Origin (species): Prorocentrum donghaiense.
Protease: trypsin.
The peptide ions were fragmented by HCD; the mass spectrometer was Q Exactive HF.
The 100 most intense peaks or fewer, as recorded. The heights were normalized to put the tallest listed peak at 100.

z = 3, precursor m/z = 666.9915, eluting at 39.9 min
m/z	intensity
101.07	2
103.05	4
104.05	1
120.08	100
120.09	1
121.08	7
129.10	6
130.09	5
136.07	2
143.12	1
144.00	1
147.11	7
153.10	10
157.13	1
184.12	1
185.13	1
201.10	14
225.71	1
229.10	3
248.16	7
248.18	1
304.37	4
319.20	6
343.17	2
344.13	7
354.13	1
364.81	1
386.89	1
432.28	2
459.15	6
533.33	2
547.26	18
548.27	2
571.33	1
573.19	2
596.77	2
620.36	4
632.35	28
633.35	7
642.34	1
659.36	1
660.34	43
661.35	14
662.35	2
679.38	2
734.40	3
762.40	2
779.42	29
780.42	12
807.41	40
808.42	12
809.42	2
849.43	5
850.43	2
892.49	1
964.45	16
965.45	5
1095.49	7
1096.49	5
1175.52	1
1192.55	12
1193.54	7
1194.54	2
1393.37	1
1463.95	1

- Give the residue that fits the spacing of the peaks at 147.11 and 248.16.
  The residue mass of threonine (T) is 101.05, which matches the gap of 101.05.

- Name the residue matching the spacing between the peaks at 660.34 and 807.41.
  The two peaks differ by 147.07; this matches phenylalanine (F), residue mass 147.07.

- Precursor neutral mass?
  From (m/z − 1.00728) × 3 we get 1997.953 Da.

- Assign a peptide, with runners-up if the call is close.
  RGEFGIFPMDDNSTLATK, 0.99

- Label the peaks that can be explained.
  104.05 (imm(M)) | 120.08 (imm(F)) | 121.08 (imm(F) 13C) | 129.10 (y1-H2O) | 130.09 (y1-NH3) | 147.11 (y1) | 157.13 (int(LA-CO)) | 185.13 (int(LA)) | 248.16 (y2) | 319.20 (y3) | 343.17 (b3) | 344.13 (int(PMD)) | 432.28 (y4) | 459.15 (int(PMDD)) | 533.33 (y5) | 547.26 (b5) | 548.27 (b5 13C) | 573.19 (int(PMDDN)) | 596.77 (y11 2+) | 620.36 (y6) | 632.35 (a6) | 633.35 (a6 13C) | 642.34 (b6-H2O) | 660.34 (b6) | 661.35 (b6 13C) | 662.35 (b6 13C2) | 734.40 (y7) | 779.42 (a7) | 780.42 (a7 13C) | 807.41 (b7) | 808.42 (b7 13C) | 809.42 (b7 13C2) | 849.43 (y8) | 850.43 (y8 13C) | 964.45 (y9) | 965.45 (y9 13C) | 1095.49 (y10) | 1096.49 (y10 13C) | 1175.52 (y11-NH3) | 1192.55 (y11) | 1193.54 (y11 13C) | 1194.54 (y11 13C2)

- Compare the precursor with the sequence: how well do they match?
  The calculated m/z comes out at 666.9912, for an error of +0.5 ppm.

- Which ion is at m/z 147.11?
  The ion observed at m/z 147.11 is y1. It represents the last residue (K), charge 1+.